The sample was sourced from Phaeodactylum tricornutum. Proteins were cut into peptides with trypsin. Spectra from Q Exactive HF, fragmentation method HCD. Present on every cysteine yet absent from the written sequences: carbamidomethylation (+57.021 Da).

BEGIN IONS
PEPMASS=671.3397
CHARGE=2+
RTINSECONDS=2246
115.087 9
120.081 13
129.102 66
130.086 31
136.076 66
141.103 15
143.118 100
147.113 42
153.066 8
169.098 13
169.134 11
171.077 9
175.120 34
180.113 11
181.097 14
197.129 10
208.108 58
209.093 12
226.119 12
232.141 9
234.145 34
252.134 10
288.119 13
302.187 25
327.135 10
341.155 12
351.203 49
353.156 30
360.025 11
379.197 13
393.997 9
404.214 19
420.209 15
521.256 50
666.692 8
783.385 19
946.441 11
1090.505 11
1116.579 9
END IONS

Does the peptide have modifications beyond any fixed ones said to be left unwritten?
No.

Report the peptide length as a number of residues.
12 amino acid residues.

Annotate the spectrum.
129.102 (y1-H2O), 130.086 (y1-NH3), 136.076 (Imm-Y), 147.113 (y1), 208.108 (b2-H2O), 209.093 (b2-NH3), 226.119 (b2), 234.145 (y2), 288.119 (int TGE), 327.135 (int YY), 379.197 (b4-NH3), 420.209 (y4), 521.256 (y5), 783.385 (y7), 946.441 (y8)

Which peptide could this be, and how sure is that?
QPGIYYVTGESK (confidence 99%)

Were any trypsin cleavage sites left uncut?
The peptide contains none.

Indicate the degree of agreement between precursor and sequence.
Expected m/z 671.3379; deviation +2.7 ppm.

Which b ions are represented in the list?
b2.